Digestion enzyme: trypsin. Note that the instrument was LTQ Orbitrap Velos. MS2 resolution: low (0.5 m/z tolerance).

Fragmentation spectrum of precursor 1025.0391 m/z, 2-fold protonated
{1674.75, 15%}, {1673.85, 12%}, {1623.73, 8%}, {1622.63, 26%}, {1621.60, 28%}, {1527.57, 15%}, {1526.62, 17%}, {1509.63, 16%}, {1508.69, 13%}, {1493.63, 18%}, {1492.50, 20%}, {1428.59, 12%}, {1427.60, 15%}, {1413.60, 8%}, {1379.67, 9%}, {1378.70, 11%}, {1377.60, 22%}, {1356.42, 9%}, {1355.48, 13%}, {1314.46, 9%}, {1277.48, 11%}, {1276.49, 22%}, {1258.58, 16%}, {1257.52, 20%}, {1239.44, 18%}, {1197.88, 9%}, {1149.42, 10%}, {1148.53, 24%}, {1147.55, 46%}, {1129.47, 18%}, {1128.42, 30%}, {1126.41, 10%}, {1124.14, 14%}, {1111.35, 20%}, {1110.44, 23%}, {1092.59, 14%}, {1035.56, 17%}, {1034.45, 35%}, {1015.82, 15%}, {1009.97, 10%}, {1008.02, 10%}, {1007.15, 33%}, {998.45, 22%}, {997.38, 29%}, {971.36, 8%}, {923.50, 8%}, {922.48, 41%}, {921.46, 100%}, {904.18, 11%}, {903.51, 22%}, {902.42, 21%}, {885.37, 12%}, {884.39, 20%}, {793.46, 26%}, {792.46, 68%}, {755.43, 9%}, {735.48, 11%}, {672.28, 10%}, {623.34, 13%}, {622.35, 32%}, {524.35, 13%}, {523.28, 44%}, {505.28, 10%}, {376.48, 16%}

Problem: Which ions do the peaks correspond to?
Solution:
- 523.28: y4
- 622.35: y5
- 735.48: y6
- 792.46: y7
- 921.46: y8
- 1034.45: y9
- 1147.55: y10
- 1276.49: y11
- 1377.60: y12
- 1492.50: y13
- 1621.60: y14
- 672.28: b7
- 902.42: b9
- 1128.42: b11
- 1257.52: b12
- 1314.46: b13
- 1427.60: b14
- 1526.62: b15
- 1673.85: b16
- 755.43: b8-H2O
- 884.39: b9-H2O
- 997.38: b10-H2O
- 1110.44: b11-H2O
- 1239.44: b12-H2O
- 1508.69: b15-H2O
- 1015.82: precursor-H2O++
- 524.35: y4 isotope
- 623.34: y5 isotope
- 793.46: y7 isotope
- 885.37: b9-H2O isotope
- 922.48: y8 isotope
- 998.45: b10-H2O isotope
- 1035.56: y9 isotope
- 1111.35: b11-H2O isotope
- 1129.47: b11 isotope
- 1148.53: y10 isotope
- 1258.58: b12 isotope
- 1277.48: y11 isotope
- 1378.70: y12 isotope
- 1428.59: b14 isotope
- 1493.63: y13 isotope
- 1527.57: b15 isotope
- 1622.63: y14 isotope
- 1674.75: b16 isotope

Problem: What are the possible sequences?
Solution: LGGTVEDTELIEGLVFTQK (99%)

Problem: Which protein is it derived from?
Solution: T-complex protein 1 subunit delta (BEMITA_LOCUS3032, A0A9P0A418), residues 208 to 226.

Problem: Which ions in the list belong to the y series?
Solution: y4, y5, y6, y7, y8, y9, y10, y11, y12, y13 and y14.

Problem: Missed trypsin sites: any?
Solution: None present.

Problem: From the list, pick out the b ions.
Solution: b7, b9, b11, b12, b13, b14, b15 and b16.